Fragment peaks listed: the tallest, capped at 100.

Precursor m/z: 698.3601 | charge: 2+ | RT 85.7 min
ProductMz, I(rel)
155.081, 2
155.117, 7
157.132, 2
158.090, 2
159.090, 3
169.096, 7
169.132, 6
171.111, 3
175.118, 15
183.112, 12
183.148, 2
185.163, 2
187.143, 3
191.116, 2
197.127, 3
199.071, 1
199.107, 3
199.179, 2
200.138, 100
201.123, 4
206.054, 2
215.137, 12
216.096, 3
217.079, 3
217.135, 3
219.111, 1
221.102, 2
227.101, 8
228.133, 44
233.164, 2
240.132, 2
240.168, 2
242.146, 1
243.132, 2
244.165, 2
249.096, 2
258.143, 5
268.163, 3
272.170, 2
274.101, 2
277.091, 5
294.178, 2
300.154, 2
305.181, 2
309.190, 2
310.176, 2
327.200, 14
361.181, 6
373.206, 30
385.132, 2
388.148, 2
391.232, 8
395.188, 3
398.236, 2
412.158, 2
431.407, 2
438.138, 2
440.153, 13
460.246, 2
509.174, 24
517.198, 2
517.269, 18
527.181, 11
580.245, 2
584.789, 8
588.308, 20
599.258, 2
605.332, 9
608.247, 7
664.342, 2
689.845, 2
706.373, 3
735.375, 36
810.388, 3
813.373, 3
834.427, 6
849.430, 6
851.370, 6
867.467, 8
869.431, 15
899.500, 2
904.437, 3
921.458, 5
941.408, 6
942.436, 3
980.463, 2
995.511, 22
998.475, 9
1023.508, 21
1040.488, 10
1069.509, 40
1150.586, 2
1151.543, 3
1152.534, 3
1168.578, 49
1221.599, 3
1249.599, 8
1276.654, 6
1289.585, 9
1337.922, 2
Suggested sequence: no reliable match
Precursor neutral mass: 1394.706 Da

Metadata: The protein sample was treated with trypsin for digestion. Data were collected on Q Exactive.